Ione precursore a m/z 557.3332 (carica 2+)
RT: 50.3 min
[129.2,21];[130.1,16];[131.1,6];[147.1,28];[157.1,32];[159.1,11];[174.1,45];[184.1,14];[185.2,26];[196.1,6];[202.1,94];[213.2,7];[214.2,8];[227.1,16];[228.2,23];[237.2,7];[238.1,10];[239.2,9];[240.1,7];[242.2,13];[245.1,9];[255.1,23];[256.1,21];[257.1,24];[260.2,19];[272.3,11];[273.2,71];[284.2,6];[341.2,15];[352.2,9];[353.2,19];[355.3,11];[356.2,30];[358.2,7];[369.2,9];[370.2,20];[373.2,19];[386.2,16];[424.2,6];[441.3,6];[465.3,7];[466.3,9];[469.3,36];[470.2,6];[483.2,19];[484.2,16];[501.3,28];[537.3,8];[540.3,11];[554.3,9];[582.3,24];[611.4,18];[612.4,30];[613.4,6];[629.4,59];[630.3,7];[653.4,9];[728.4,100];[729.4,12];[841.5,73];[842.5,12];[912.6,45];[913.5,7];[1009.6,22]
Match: NSALVQQLIK, very strong
Bonds covered: 8 of 9 | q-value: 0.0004 | Protein: Serine/threonine-protein phosphatase 6 regulatory subunit 3 (PPP6R3, Q5H9R7) | Protein positions: 477-486 | Species: Homo sapiens | Peptide ends: one end was not made by the enzyme | Order not fixed by the main ion series: N1-S2
Peak labels: {"728.4": "y6+", "202.1": "b2+", "841.5": "y7+", "273.2": "b3+", "629.4": "y5+", "912.6": "y8+", "174.1": "a2+", "612.4": "y5-NH3+", "147.1": "y1+", "501.3": "y4+", "185.2": "b2-NH3+", "255.1": "b3-H2O+", "129.2": "y1-H2O+", "260.2": "y2+", "373.2": "y3+", "483.2": "y4-H2O+", "611.4": "y5-H2O+", "386.2": "b4+", "184.1": "b2-H2O+", "242.2": "y2-H2O+", "842.5": "y7+ iso1", "729.4": "y6+ iso1", "355.3": "y3-H2O+", "369.2": "b4-NH3+", "245.1": "a3+", "630.3": "y5+ iso1", "913.5": "y8+ iso1", "358.2": "a4+"}

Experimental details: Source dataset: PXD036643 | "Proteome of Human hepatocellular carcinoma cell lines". The sample originates from Homo sapiens. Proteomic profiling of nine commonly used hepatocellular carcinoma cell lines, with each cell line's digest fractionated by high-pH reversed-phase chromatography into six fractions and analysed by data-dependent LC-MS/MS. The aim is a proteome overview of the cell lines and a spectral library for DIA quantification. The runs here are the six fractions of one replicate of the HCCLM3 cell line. Recorded for this sample: run type: fraction series; strain: HCCLM3; material: cultured cells; health: hepatocellular carcinoma; medium: DMEM with 10% fetal bovine serum; extract: whole-cell lysate tryptic peptides, high-pH reversed-phase fractionated; fraction: 5. Proteolysis: trypsin. Mass spectrometer: Q Exactive HF. Fragmentation method: HCD. Fragments were measured at unit resolution, so match them within 0.5 m/z.